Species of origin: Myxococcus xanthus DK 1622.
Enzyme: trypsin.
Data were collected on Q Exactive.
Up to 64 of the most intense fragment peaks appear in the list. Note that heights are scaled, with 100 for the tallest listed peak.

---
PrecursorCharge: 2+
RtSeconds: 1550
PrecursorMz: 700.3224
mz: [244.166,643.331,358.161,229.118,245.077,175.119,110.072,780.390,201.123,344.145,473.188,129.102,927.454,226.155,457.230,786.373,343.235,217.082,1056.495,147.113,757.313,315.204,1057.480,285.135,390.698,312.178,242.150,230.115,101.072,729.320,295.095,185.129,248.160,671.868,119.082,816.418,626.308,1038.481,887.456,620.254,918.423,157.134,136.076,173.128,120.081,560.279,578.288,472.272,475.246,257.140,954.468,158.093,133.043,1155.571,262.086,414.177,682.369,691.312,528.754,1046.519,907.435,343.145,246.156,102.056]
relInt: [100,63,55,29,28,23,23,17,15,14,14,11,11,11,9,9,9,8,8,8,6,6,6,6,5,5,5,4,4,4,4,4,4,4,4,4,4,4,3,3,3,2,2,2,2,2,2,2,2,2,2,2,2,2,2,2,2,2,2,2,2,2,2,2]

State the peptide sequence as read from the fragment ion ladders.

Charge 2+ and m/z 700.3224 put the neutral mass of the precursor at 1398.630 Da.

y ions, from the C-terminus, starting at water plus a proton (19.018):
y1 175.119: +156.101 = R
y2 312.178: +137.059 = H
y3 475.246: +163.068 = Y
y5 643.331: +168.085 = a gap that could be A + P
y6 780.390: +137.059 = H
y7 927.454: +147.064 = F
y8 1056.495: +129.041 = E
y9 1155.571: +99.076 = V
From the end of the y ladder to the whole peptide (MH+): 244.07 = a gap that could be D + E

Start at 1.007 (a proton) and follow the b series from the N-terminus:
b2 245.077: +244.070 = a gap that could be D + E, or M(+15.99) + P
b3 344.145: +99.068 = V
b4 473.188: +129.043 = E
b5 620.254: +147.066 = F
b6 757.313: +137.059 = H

Combined: <244.070>VEFH<168.085>YHR. These steps give only the mass of each gap.

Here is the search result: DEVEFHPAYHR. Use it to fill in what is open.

DE weighs 244.070, for the gap of 244.070.
PA weighs 168.090, for the gap of 168.085.
Whole peptide: calculated 1398.632 Da, measured 1398.630.

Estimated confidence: confident, 99%
Ions assigned:
- 643.331: y(5)
- 358.161: EVE internal
- 229.118: EV internal
- 245.077: b(2)
- 175.119: y(1)
- 110.072: immonium H
- 780.390: y(6)
- 201.123: EV-CO internal
- 344.145: b(3)
- 473.188: b(4)
- 927.454: y(7)
- 457.230: y(3)-H2O
- 217.082: a(2)
- 1056.495: y(8)
- 757.313: b(6)
- 285.135: FH internal
- 390.698: y(6)^2
- 312.178: y(2)
- 729.320: a(6)
- 626.308: y(5)-NH3
- 1038.481: y(8)-H2O
- 620.254: b(5)
- 136.076: immonium Y
- 120.081: immonium F
- 578.288: y(9)^2
- 475.246: y(3)
- 257.140: FH-CO internal
- 158.093: y(1)-NH3
- 1155.571: y(9)
- 414.177: EFH internal
- 691.312: prec-H2O^2
- 528.754: y(8)^2
- 102.056: immonium E